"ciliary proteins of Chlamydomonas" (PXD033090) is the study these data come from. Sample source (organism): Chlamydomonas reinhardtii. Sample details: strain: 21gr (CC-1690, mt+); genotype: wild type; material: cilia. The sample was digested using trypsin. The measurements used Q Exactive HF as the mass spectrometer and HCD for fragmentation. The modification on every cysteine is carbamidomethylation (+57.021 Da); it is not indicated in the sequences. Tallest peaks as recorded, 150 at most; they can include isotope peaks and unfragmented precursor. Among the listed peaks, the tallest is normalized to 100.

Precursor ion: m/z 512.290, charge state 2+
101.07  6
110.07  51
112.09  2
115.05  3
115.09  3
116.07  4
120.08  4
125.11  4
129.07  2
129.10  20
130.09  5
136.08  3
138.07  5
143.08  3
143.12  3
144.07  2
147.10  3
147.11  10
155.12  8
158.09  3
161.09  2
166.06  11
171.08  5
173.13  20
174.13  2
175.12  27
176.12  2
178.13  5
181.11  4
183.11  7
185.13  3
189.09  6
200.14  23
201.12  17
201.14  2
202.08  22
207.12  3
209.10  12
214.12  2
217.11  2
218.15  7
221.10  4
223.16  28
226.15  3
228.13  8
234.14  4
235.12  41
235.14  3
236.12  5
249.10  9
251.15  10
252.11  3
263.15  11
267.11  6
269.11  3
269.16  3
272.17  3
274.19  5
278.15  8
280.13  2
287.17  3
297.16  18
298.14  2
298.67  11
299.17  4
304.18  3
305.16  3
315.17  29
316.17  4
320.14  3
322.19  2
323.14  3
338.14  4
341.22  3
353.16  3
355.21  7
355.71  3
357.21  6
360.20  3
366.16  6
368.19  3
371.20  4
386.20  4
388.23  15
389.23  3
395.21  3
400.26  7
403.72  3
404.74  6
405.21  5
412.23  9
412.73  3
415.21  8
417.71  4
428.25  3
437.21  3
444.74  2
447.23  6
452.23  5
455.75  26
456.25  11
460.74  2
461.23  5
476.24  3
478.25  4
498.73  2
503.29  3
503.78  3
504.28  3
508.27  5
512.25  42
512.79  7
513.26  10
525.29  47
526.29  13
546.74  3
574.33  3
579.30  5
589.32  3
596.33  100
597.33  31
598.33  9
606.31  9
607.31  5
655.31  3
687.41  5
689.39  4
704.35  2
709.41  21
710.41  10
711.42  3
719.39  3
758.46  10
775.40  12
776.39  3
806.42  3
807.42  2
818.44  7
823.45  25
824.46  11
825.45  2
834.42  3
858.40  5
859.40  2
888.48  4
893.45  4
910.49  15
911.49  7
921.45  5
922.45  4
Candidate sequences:
1) LSNIAHNVR - 0.99
Monoisotopic mass: 1022.5621 Da; Backbone bonds with an ion: 8 of 8; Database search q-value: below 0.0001; Protein match: MIR domain-containing protein (CHLRE_16g665450v5, A0A2K3CTW4); Position in protein: 2845-2853; Protein's organism: Chlamydomonas reinhardtii; Neutral mass: 1022.565 Da; Residues the ladder does not order: none
Fragment ions: 175.12 -> y1 +R | 274.19 -> y2 +V | 388.23 -> y3 +N | 525.29 -> y4 +H | 263.15 -> y4(2+) | 596.33 -> y5 +A | 298.67 -> y5(2+) | 709.41 -> y6 +I | 355.21 -> y6(2+) | 823.45 -> y7 +N | 412.23 -> y7(2+) | 910.49 -> y8 +S | 455.75 -> y8(2+) | 201.12 -> b2 +LS | 315.17 -> b3 +N | 428.25 -> b4 +I | 158.09 -> y1-17 | 371.20 -> y3-17 | 508.27 -> y4-17 | 579.30 -> y5-17 | 806.42 -> y7-17 | 403.72 -> y7-17(2+) | 893.45 -> y8-17 | 447.23 -> y8-17(2+) | 183.11 -> b2-18 | 297.16 -> b3-18 | 298.14 -> b3-17 | 173.13 -> a2 | 287.17 -> a3 | 400.26 -> a4 | 503.29 -> p-18(2+) | 503.78 -> p-17(2+) | 181.11 -> int AH-28 | 185.13 -> int IA | 200.14 -> int NI-28 | 202.08 -> int SN | 209.10 -> int AH | 214.12 -> int NV | 228.13 -> int NI | 252.11 -> int HN | 299.17 -> int NIA | 323.14 -> int AHN | 386.20 -> int SNIA | 110.07 -> imm H | 112.09 -> imm R-17 | 174.13 -> a2 isotope | 176.12 -> y1 isotope | 201.14 -> int NI-28 isotope | 316.17 -> b3 isotope | 355.71 -> y6(2+) isotope | 389.23 -> y3 isotope | 412.73 -> y7(2+) isotope | 456.25 -> y8(2+) isotope | 504.28 -> p-17(2+) isotope | 526.29 -> y4 isotope | 597.33 -> y5 isotope | 598.33 -> y5 2nd isotope | 710.41 -> y6 isotope | 711.42 -> y6 2nd isotope | 807.42 -> y7-17 isotope | 824.46 -> y7 isotope | 911.49 -> y8 isotope
Likely interfering peptide: HIADLAGNSK, charge 2, m/z 513.27; its peaks: 147.11 -> y1 | 234.14 -> y2 | 251.15 -> b2 | 322.19 -> b3 | 405.21 -> y4 | 437.21 -> b4 | 476.24 -> y5 | 704.35 -> y7 | 775.40 -> y8 | 888.48 -> y9